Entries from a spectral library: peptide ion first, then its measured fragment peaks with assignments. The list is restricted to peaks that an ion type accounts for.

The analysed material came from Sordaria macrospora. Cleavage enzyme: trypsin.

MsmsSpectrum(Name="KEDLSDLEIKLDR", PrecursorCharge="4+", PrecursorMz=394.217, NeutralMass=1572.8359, ions={112.0873: (1, "immonium R-NH3"), 158.0927: (4, "y1-NH3"), 175.0714: (4, "int SD-CO"), 175.1188: (54, "y1"), 183.1126: (6, "int LS-H2O"), 185.0556: (3, "int SD-H2O"), 201.1232: (67, "int LS"), 203.0663: (9, "int SD"), 215.1387: (25, "int LE-CO"), 227.0647: (2, "int ED-H2O"), 229.1180: (25, "int DL"), 230.1490: (2, "a2"), 240.1342: (15, "b2-H2O"), 241.1184: (5, "b2-NH3"), 242.1868: (7, "int IK"), 243.1339: (21, "int LE"), 245.0757: (2, "int ED"), 257.6520: (6, "y4-NH3++"), 258.1444: (16, "b2"), 266.1659: (5, "y4++"), 273.1182: (2, "y2-NH3"), 290.1457: (20, "y2"), 298.1382: (2, "int DLS-H2O"), 316.1512: (7, "int DLS"), 345.1742: (1, "a3"), 355.1618: (16, "b3-H2O"), 356.1447: (14, "b3-NH3"), 357.2139: (2, "int KLD"), 358.1602: (20, "int EDL"), 373.1706: (88, "b3"), 386.2012: (2, "y3-NH3"), 387.2276: (8, "y6++"), 403.2299: (65, "y3"), 445.1925: (6, "int EDLS"), 458.2608: (13, "a4"), 468.2404: (12, "b4-H2O"), 486.2557: (45, "b4"), 492.2805: (4, "y8-H2O++"), 514.3000: (4, "y4-NH3"), 531.3250: (97, "y4"), 555.2759: (6, "b5-H2O"), 573.2863: (2, "b5"), 627.3812: (2, "y5-NH3"), 644.4093: (100, "y5"), 670.3070: (5, "b6-H2O"), 688.3099: (15, "b6"), 755.4402: (56, "y6-H2O"), 773.4492: (57, "y6"), 886.5334: (44, "y7"), 1001.5630: (38, "y8"), 1088.5939: (22, "y9")})
Match confidence: 0.99

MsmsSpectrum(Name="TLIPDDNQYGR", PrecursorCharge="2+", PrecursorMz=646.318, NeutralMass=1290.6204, ions={175.1197: (1, "y1"), 185.0920: (1, "int PD-CO"), 187.1439: (42, "a2"), 213.0866: (3, "int PD"), 215.1388: (65, "b2"), 232.1397: (2, "y2"), 328.1150: (2, "int PDD"), 328.2223: (3, "b3"), 395.2043: (2, "y3"), 473.7022: (1, "y8-H2O++"), 474.1952: (3, "y8-NH3++"), 482.7094: (31, "y8++"), 523.2634: (1, "y4"), 539.2524: (2, "y9++"), 637.3051: (11, "y5"), 752.3314: (15, "y6"), 867.3549: (13, "y7"), 947.3872: (2, "y8-NH3"), 964.4108: (100, "y8"), 1077.4956: (6, "y9")})
Match confidence: 0.99

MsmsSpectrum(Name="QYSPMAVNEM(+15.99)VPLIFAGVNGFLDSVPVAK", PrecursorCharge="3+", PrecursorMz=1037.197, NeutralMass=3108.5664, ions={228.1349: (1, "int AGV"), 244.0932: (2, "int NE"), 261.1603: (1, "int IF"), 264.1348: (1, "a2"), 268.1652: (6, "int PVA"), 276.1337: (3, "int FAG"), 292.1291: (6, "b2"), 300.1370: (2, "int PMA"), 317.2154: (2, "y3"), 319.1403: (5, "int NGF"), 324.2297: (12, "int PLI"), 379.1594: (3, "b3"), 391.1269: (14, "int NEM(+15.99)"), 399.2048: (3, "int PMAV"), 414.2706: (100, "y4"), 490.1945: (10, "int VNEM(+15.99)"), 590.2307: (4, "b5-NH3"), 600.3693: (14, "y6"), 607.2574: (2, "b5"), 660.2872: (3, "b6-H2O"), 661.2679: (7, "b6-NH3"), 678.2870: (3, "b6"), 715.4036: (13, "y7"), 759.3419: (9, "b7-H2O"), 760.3306: (7, "b7-NH3"), 777.3640: (22, "b7"), 828.4753: (10, "y8"), 891.4060: (2, "b8"), 975.5702: (2, "y9"), 1003.4131: (3, "b9-NH3"), 1032.5718: (19, "y10"), 1146.6107: (19, "y11"), 1167.4679: (7, "b10"), 1248.5386: (5, "b11-H2O"), 1249.5186: (13, "b11-NH3"), 1266.5530: (40, "b11"), 1302.7045: (31, "y13"), 1373.7157: (10, "y14"), 1476.6582: (6, "b13"), 1520.7920: (11, "y15"), 1589.7424: (3, "b14"), 1590.7556: (4, "b14 isotope"), 1844.0109: (4, "y18")})
Match confidence: 0.99

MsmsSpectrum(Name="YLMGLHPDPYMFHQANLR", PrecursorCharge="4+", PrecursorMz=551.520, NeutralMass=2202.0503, ions={158.0933: (1, "y1-NH3"), 175.1188: (11, "y1"), 185.0921: (6, "int PD-CO"), 189.0693: (4, "int MG"), 213.0869: (10, "int PD"), 217.1367: (4, "int LM-CO"), 223.1554: (5, "int LH-CO"), 233.1279: (11, "int PY-CO"), 235.1190: (6, "int HP"), 245.1333: (1, "int LM"), 249.1593: (100, "a2"), 251.1508: (4, "int LH"), 261.1233: (14, "int PY"), 266.1236: (2, "int HQ"), 271.1745: (1, "y2-NH3"), 277.1544: (18, "b2"), 285.1349: (3, "int FH"), 288.2025: (3, "y2"), 302.1522: (6, "int LMG"), 308.1708: (11, "int GLH"), 310.1389: (1, "int PDP"), 350.1461: (3, "int HPD"), 376.1481: (1, "int DPY"), 385.2200: (2, "y3-NH3"), 392.1624: (6, "int PYM"), 402.2441: (6, "y3"), 439.2117: (23, "int MGLH"), 473.2042: (4, "int PDPY"), 473.2811: (29, "y4"), 508.7554: (2, "y8++"), 539.2299: (3, "int PYMF"), 584.3165: (6, "y5-NH3"), 601.3403: (63, "y5"), 604.2419: (3, "int PDPYM"), 676.2872: (2, "int PYMFH"), 738.3997: (66, "y6"), 751.3064: (2, "int PDPYMF"), 804.3440: (1, "int PYMFHQ"), 868.4315: (1, "y7-NH3"), 885.4677: (50, "y7"), 1016.5066: (30, "y8"), 1179.5596: (12, "y9"), 1276.6355: (86, "y10"), 1391.6672: (6, "y11"), 1488.6914: (28, "y12")})
Match confidence: 0.99

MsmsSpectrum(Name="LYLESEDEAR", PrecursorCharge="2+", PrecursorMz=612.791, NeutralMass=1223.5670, ions={86.0942: (28, "immonium L/I"), 88.0399: (4, "immonium D"), 102.0552: (5, "immonium E"), 136.0758: (47, "immonium Y"), 175.1190: (7, "y1"), 215.1387: (9, "int LE-CO"), 243.1340: (8, "int LE"), 246.1560: (8, "y2"), 249.1594: (85, "a2"), 277.1541: (49, "b2"), 375.1974: (10, "y3"), 390.2386: (5, "b3"), 406.1973: (1, "int YLE"), 490.2234: (7, "y4"), 619.2667: (7, "y5"), 706.2975: (58, "y6"), 817.3339: (12, "y7-H2O"), 835.3430: (66, "y7"), 930.4144: (4, "y8-H2O"), 948.4250: (100, "y8"), 1111.4806: (11, "y9")})
Match confidence: 0.99

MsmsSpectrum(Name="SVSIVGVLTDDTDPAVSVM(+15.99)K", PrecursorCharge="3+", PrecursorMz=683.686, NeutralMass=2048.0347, ions={147.1133: (2, "y1"), 157.0971: (2, "int VG"), 159.1129: (46, "a2"), 169.0972: (11, "b2-H2O"), 173.1280: (10, "int SI-CO"), 185.1655: (2, "int IV-CO"), 187.1076: (24, "b2"), 187.1445: (7, "int LT-CO"), 189.0872: (2, "int TD-CO"), 199.0714: (2, "int TD-H2O"), 201.1235: (8, "int SI"), 213.1599: (2, "int IV"), 215.1384: (8, "int LT"), 217.0813: (11, "int TD"), 230.1491: (3, "y2-CH4SO"), 231.0615: (5, "int DD"), 256.1297: (20, "b3-H2O"), 256.1652: (7, "int VGV"), 268.1661: (7, "int PAV"), 270.1815: (7, "int IVG"), 274.1392: (15, "b3"), 282.1794: (3, "int VSI-H2O"), 284.1252: (2, "int DPA"), 294.1470: (21, "y2"), 300.1912: (5, "int VSI"), 314.0975: (5, "int TDD-H2O"), 332.1082: (12, "int TDD"), 334.1421: (2, "int SVM(+15.99)"), 342.2065: (5, "y7-CH4SO++"), 355.1992: (6, "int PAVS"), 357.2139: (7, "int SIVG"), 369.2125: (27, "b4-H2O"), 371.2292: (5, "int GVLT"), 374.2070: (41, "y7++"), 387.2228: (10, "b4"), 393.2124: (5, "y3"), 416.2488: (15, "y4-CH4SO"), 445.1913: (7, "int LTDD"), 447.1371: (5, "int DDTD"), 468.2782: (6, "b5-H2O"), 480.2481: (50, "y4"), 486.2942: (3, "b5"), 515.3141: (9, "a6"), 525.3031: (13, "b6-H2O"), 543.3118: (7, "b6"), 579.3168: (22, "y5"), 586.3535: (7, "y6-CH4SO"), 614.3860: (2, "a7"), 624.3699: (8, "b7-H2O"), 642.3763: (3, "b7"), 650.3522: (18, "y6"), 729.3944: (3, "y7-H2O"), 737.4583: (3, "b8-H2O"), 747.4072: (100, "y7"), 798.4329: (6, "y8-CH4SO"), 862.4360: (18, "y8"), 899.4817: (4, "y9-CH4SO"), 963.4753: (9, "y9"), 1060.4935: (2, "y10-H2O"), 1078.4987: (7, "y10"), 1193.5427: (17, "y11"), 1230.5837: (6, "y12-CH4SO"), 1276.5721: (2, "y12-H2O"), 1294.5869: (15, "y12"), 1407.6555: (3, "y13")})
Match confidence: 0.99